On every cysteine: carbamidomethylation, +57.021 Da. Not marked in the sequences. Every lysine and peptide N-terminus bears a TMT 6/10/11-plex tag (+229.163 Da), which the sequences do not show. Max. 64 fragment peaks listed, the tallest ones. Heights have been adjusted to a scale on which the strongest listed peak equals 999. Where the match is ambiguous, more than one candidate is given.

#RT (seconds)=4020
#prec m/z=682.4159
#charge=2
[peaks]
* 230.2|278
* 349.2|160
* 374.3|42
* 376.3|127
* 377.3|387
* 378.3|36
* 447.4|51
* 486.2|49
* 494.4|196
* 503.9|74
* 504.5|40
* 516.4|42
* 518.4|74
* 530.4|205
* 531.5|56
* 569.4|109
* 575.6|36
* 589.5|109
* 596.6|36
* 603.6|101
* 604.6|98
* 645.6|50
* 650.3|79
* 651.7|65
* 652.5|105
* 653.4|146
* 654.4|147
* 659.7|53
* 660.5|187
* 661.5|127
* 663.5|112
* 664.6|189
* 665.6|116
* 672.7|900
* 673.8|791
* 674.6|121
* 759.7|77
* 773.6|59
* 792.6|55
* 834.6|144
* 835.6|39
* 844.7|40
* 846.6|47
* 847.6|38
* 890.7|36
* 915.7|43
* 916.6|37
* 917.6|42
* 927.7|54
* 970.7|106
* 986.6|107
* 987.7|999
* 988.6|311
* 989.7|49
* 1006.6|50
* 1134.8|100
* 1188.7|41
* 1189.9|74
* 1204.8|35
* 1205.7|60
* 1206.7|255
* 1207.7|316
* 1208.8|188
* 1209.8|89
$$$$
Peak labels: y1 +K = 376.3 | y3 +PG = 530.4 | y6 +GFR = 890.7 | y7 +P = 987.7 | y7^2 = 494.4 | b1 +F = 377.3 | b5 = 834.6 | b4-18 = 660.5 | a1 = 349.2 | y7-17 or b7-18 = 970.7 | b1 isotope = 378.3 | b5 isotope = 835.6
Leading candidate: FPGFRPGK (95%)
Modified residues: only the fixed ones; Molecular formula: C60[13C]8H104N14[15N]2O13; Monoisotopic mass: 1362.8178 Da; Mass error: -0.4 ppm; Intensity explained: 29%; Bond coverage: 4 of 7; Measured neutral mass: 1362.817 Da; Order taken from the database: G3-R5, P6-G7

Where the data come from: The sample is from Synechococcus elongatus PCC 7942 = FACHB-805. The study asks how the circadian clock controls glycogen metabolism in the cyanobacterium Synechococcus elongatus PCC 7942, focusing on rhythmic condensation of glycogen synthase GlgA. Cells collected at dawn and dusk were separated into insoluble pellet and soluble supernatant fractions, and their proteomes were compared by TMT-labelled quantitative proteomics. Conditions of this sample: strain: PCC 7942; time: dusk; extract: soluble supernatant fraction. Proteins were proteolysed with trypsin. Instrument: Orbitrap Fusion Lumos; fragmentation: CID. Fragment m/z values are accurate only to about 0.5.